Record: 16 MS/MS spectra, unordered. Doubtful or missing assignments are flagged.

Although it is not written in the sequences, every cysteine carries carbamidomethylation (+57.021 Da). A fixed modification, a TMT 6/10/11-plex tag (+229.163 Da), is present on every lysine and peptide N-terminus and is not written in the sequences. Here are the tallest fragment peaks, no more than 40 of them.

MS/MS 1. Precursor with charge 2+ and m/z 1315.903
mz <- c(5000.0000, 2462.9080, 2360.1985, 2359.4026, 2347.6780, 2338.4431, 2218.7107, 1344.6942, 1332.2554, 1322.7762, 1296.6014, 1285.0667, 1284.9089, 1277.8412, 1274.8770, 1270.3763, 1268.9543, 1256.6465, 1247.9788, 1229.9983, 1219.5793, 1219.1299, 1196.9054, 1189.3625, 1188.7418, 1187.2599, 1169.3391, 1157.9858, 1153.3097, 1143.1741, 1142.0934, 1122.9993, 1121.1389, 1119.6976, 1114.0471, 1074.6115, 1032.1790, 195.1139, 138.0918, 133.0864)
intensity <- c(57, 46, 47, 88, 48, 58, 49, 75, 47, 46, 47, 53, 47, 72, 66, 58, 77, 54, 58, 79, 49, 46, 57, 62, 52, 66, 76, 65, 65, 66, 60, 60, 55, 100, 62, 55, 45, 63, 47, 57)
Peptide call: none found

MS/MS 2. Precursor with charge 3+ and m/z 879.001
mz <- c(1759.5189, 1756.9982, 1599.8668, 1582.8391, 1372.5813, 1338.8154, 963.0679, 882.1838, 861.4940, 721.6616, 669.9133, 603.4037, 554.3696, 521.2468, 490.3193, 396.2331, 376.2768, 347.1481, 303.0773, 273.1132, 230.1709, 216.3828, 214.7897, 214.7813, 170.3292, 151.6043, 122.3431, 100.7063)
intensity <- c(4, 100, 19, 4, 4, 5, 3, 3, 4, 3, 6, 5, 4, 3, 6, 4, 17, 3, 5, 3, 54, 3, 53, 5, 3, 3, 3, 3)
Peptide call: no reliable match

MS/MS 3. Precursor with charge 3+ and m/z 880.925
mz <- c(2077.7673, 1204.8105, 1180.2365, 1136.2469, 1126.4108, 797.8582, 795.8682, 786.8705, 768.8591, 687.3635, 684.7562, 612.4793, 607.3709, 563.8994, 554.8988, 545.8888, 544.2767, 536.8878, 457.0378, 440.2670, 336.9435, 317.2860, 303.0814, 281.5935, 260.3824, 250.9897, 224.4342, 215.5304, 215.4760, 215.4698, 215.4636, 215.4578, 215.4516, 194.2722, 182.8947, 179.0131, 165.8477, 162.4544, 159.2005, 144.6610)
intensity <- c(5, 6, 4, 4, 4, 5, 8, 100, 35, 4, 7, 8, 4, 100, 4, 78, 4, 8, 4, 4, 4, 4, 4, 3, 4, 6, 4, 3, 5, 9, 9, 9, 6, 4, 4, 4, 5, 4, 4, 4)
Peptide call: unidentified

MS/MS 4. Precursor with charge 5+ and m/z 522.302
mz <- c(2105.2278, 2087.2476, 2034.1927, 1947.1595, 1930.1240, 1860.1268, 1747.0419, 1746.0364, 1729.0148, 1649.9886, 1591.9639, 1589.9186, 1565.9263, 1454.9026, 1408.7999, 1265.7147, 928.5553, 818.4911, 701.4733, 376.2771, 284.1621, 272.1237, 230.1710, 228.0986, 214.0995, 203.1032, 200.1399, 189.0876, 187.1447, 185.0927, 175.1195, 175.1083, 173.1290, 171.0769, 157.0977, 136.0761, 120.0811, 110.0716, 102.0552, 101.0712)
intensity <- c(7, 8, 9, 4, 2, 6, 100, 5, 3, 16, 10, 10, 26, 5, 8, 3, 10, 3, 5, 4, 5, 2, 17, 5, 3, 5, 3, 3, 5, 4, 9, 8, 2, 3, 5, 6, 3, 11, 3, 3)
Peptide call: not identified

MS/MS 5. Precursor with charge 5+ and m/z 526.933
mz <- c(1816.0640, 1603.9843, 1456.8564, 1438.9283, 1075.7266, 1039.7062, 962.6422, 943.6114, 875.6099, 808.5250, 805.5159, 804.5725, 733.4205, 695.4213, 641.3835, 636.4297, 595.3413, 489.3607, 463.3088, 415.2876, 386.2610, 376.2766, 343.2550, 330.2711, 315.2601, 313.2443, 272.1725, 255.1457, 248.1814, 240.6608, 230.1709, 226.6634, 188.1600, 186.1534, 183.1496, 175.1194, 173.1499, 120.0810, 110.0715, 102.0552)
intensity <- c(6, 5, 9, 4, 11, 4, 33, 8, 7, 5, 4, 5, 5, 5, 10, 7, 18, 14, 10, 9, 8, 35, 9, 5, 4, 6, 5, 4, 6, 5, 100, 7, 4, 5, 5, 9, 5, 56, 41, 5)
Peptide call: unidentified

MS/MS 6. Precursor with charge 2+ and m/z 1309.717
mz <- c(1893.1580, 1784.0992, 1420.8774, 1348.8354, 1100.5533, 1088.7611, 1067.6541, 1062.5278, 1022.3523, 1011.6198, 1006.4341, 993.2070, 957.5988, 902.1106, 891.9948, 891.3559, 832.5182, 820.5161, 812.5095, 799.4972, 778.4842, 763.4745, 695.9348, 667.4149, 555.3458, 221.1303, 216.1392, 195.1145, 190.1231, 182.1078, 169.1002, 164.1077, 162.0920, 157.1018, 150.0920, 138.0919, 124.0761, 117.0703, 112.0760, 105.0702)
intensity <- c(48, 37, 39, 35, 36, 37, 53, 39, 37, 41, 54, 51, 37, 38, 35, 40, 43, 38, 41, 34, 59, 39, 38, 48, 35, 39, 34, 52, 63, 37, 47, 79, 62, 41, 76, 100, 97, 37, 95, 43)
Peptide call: no peptide assigned

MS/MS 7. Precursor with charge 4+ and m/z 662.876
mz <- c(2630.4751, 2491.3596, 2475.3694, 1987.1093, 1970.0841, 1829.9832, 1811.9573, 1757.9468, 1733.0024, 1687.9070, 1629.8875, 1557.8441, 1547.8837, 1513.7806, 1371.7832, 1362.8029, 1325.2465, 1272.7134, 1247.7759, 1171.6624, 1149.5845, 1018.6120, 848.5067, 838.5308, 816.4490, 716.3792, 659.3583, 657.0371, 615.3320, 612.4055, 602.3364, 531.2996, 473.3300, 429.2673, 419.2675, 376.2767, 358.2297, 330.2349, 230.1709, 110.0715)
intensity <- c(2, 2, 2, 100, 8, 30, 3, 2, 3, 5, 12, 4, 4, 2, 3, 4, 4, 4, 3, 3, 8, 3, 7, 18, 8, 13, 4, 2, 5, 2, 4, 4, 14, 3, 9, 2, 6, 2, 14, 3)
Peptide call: LTACLQGQQGAEADKRSK
Certainty: 60%
Runners-up: none of these (confidence 40%)
Peak annotations:
y1+: 376.28
y8+: 1362.80
y10+: 1547.88
y12+: 1733.00
cleaved tag: 230.17

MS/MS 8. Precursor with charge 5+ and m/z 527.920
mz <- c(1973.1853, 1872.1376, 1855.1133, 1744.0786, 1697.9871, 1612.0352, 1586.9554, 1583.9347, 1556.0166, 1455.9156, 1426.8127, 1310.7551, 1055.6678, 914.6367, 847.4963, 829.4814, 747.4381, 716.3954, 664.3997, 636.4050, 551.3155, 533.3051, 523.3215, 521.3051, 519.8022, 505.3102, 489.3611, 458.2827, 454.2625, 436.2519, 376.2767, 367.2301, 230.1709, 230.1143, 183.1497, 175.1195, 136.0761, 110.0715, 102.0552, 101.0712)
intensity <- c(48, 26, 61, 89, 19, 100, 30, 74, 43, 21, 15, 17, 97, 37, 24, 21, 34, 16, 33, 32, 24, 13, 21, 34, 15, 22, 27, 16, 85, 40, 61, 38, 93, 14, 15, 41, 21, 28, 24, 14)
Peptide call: HSPLTQMGPAKDKLVIGR
Certainty: 90%
Runners-up: none
Molecular formula: C109[13C]12H206N29[15N]3O30S
Monoisotopic mass: 2634.5612 Da
Source protein: Small ribosomal subunit protein bS1m (MRPS28, Q9Y2Q9)
Protein's organism: Homo sapiens
Peak annotations:
y1+: 175.12
y6+: 914.64
y11+: 1612.04
b1+: 367.23
b2+: 454.26
b3+: 551.32
b4+: 664.40
b2-H2O+: 436.25
b3-H2O+: 533.31
b5-H2O+: 747.44
a3+: 523.32
a4+: 636.41
imm Q: 101.07
imm H: 110.07
cleaved tag: 230.17

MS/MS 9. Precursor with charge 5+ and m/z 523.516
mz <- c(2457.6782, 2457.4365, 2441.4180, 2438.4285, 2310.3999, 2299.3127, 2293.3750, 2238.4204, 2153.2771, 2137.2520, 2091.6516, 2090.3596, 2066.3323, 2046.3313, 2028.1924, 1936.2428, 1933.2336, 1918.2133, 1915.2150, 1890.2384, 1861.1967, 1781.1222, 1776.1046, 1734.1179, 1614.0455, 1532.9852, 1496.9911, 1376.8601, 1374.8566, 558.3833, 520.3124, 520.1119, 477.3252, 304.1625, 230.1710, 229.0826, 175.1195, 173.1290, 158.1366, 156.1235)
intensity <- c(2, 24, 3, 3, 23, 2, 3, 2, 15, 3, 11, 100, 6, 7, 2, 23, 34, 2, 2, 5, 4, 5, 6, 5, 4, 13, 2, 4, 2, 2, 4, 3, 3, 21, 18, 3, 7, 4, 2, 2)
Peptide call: KKPLGERPKDEDER
Certainty: 90%
Runners-up: none
Molecular formula: C103[13C]16H201N27[15N]4O33
Monoisotopic mass: 2612.5421 Da
Source protein: La-related protein 7 (LARP7, Q4G0J3)
Protein's organism: Homo sapiens
Peak annotations:
y1+: 175.12
y2+: 304.16
b7+: 1496.99
b10+: 2066.33
b12+: 2310.40
b12-NH3+: 2293.38
prec-NH3^5: 520.11
cleaved tag: 230.17
prec-NH3^5 isotope: 520.31

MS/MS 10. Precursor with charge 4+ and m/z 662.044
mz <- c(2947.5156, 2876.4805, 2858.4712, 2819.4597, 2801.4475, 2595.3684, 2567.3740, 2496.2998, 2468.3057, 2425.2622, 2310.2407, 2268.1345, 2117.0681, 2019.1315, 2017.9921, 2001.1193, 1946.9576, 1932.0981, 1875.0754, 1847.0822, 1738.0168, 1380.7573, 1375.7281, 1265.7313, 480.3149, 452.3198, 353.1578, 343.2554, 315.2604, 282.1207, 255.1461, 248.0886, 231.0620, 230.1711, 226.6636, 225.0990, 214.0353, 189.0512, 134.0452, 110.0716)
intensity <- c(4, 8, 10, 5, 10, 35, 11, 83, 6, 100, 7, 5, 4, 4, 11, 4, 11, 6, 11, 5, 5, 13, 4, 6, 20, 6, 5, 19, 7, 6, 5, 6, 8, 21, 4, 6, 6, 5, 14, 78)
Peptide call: M[+15.9949]QAQM[+15.9949]QMQMQGGDGDGGALGHHV
Certainty: 30%
Runners-up: M[+15.9949]QAQMQM[+15.9949]QMQGGDGDGGALGHHV (confidence 10%); M[+15.9949]QAQMQMQM[+15.9949]QGGDGDGGALGHHV (confidence 10%); none of these (confidence 50%)
Peak annotations, assuming the first:
y2+: 255.15
imm H: 110.07
cleaved tag: 230.17

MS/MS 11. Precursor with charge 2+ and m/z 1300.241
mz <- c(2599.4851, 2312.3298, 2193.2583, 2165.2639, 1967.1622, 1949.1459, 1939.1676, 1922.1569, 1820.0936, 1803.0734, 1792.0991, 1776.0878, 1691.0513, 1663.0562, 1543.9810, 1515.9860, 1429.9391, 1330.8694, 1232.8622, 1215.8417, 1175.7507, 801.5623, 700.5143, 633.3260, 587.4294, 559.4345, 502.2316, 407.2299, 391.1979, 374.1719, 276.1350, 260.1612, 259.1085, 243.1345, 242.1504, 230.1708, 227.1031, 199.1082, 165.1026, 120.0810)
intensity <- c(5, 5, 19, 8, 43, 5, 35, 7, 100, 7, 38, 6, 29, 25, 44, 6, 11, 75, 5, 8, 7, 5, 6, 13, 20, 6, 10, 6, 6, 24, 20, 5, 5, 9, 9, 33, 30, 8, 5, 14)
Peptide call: KLTGKDVNFEFPEFQL
Certainty: 99%
Runners-up: none
Molecular formula: C114[13C]12H194N23[15N]3O32
Monoisotopic mass: 2598.4666 Da
Source protein: Small ribosomal subunit protein eS7 (RPS7, P62081)
Protein's organism: Homo sapiens
Peak annotations:
y2+: 260.16
y3+: 407.23
y5+: 633.33
b1+: 587.43
b2+: 700.51
b3+: 801.56
b5+: 1215.84
b6+: 1330.87
b7+: 1429.94
b8+: 1543.98
b9+: 1691.05
b10+: 1820.09
b11+: 1967.16
b13+: 2193.26
y2-H2O+: 242.15
y2-NH3+: 243.13
b10-NH3+: 1803.07
b11-H2O+: 1949.15
a1+: 559.43
a8+: 1515.99
a9+: 1663.06
a10+: 1792.10
a11+: 1939.17
a13+: 2165.26
prec+: 2599.49
int(PE-CO): 199.11
int(PE): 227.10
int(FQ): 276.14
int(EFP): 374.17
int(PEFQ): 502.23
imm F: 120.08
cleaved tag: 230.17

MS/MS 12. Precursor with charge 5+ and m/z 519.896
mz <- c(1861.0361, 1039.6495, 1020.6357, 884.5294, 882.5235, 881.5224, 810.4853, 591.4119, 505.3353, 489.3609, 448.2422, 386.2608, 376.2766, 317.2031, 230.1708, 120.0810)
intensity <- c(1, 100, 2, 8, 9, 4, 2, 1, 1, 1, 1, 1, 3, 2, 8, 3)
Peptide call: no confident match

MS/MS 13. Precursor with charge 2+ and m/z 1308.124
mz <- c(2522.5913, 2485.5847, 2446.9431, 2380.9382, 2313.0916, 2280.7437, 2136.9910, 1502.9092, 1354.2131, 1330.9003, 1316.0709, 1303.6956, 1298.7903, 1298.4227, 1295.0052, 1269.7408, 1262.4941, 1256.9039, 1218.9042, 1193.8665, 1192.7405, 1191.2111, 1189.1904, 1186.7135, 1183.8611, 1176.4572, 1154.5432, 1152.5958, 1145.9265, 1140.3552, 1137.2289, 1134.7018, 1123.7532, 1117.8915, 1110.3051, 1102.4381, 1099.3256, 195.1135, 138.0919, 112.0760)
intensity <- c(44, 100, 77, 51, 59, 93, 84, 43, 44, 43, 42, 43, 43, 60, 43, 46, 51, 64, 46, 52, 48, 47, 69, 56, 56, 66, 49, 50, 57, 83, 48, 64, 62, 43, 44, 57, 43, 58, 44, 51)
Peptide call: no confident match

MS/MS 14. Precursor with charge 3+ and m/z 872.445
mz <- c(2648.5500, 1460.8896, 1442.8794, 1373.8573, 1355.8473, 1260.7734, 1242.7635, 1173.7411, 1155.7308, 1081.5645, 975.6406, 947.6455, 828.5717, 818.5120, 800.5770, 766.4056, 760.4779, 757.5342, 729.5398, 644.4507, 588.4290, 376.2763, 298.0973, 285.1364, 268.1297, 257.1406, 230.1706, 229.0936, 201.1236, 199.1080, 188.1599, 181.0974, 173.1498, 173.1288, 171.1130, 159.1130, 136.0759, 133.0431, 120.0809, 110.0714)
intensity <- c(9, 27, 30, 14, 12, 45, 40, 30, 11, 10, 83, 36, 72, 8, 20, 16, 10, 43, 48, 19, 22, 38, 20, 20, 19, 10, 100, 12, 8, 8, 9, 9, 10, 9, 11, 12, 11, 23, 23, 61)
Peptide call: not identified

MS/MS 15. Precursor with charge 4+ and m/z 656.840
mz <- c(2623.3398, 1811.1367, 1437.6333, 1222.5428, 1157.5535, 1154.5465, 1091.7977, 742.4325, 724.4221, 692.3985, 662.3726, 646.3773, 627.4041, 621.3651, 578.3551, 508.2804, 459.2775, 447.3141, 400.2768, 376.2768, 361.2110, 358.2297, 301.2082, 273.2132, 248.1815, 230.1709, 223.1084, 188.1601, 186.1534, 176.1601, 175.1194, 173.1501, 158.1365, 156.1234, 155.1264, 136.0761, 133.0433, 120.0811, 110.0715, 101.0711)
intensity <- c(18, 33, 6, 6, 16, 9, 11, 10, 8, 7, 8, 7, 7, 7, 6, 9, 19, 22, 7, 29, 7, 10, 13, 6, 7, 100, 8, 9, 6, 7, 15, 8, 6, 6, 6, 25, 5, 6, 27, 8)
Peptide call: no peptide assigned

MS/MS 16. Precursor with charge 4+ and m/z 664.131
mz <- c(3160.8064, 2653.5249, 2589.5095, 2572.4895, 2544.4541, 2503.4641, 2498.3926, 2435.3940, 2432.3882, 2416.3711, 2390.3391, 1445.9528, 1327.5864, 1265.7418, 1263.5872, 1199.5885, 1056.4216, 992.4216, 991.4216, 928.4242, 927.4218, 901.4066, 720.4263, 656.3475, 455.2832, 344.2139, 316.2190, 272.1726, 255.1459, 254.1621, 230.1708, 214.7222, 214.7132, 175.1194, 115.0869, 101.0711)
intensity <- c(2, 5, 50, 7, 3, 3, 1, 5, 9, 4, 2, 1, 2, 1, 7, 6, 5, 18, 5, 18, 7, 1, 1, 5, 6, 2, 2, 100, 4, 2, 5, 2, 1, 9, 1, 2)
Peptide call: unknown

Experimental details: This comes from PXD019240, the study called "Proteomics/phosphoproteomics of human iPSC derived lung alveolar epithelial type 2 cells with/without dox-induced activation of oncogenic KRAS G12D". Organism: Homo sapiens. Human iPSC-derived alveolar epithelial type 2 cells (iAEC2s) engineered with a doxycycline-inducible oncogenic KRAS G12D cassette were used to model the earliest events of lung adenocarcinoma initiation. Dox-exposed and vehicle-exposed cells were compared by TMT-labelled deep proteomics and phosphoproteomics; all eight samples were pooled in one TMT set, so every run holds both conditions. Digestion of the proteins employed trypsin. Measurements were performed with Q Exactive HF-X as the instrument. Where isotope peaks gave a fragment's charge, it was converted to its singly charged m/z.